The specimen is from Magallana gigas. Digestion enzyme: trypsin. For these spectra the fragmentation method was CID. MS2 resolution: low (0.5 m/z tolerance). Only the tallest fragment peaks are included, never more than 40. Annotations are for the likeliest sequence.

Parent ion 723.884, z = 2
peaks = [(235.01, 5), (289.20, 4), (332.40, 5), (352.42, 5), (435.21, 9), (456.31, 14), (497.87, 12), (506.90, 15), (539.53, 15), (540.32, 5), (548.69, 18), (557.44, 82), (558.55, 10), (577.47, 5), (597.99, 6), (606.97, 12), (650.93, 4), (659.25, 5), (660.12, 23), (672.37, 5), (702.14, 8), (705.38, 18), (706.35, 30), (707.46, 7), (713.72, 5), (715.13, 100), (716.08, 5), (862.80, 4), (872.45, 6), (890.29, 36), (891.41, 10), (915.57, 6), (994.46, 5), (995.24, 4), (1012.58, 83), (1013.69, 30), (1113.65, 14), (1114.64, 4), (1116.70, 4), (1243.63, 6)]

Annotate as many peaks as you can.
prec-H2O++ = 715.13, y10+ = 1012.58, y5+ = 557.44, b9+ = 890.29, y10+ isotope = 1013.69, y10++ = 506.90, y5-H2O+ = 539.53, y11+ = 1113.65, y12++ = 606.97, y10-H2O++ = 497.87, y5+ isotope = 558.55, b9+ isotope = 891.41, b4+ = 435.21, y12-H2O++ = 597.99, b9-H2O+ = 872.45, b12+ = 1243.63, y9+ = 915.57, y10-H2O+ = 994.46, y3+ = 332.40, y6+ = 672.37, b2+ = 235.01, y11+ isotope = 1114.64, b13++ = 650.93

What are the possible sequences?
YAVTPGGEDPKKGK
Certainty: 99%